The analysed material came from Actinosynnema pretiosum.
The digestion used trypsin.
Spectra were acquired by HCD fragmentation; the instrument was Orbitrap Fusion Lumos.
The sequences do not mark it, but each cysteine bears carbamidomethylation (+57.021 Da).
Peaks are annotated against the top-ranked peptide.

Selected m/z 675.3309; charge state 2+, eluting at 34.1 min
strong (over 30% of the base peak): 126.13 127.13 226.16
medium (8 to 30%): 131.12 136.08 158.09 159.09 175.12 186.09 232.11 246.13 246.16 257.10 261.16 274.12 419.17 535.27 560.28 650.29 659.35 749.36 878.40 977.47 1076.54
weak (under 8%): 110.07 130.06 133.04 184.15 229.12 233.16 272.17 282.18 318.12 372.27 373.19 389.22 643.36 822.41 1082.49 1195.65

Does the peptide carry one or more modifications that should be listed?
None to report.

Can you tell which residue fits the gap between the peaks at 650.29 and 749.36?
A residue mass of 99.07, that of valine (V), matches the observed gap of 99.07.

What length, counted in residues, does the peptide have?
11 residues long.

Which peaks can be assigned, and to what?
133.04: immonium C(cam)
158.09: y1-NH3+
175.12: y1+
246.13: a2+
274.12: b2+
318.12: y2-NH3+
373.19: b3+
419.17: y3-NH3+
535.27: y4+
650.29: y5+
749.36: y6+
878.40: y7+
977.47: y8+
1076.54: y9+

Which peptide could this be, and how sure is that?
LCVVEVDVTCR (confidence 0.99)

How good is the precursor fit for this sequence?
Theoretical m/z = 675.3312, thus error = -0.5 ppm.

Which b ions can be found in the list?
b2 and b3.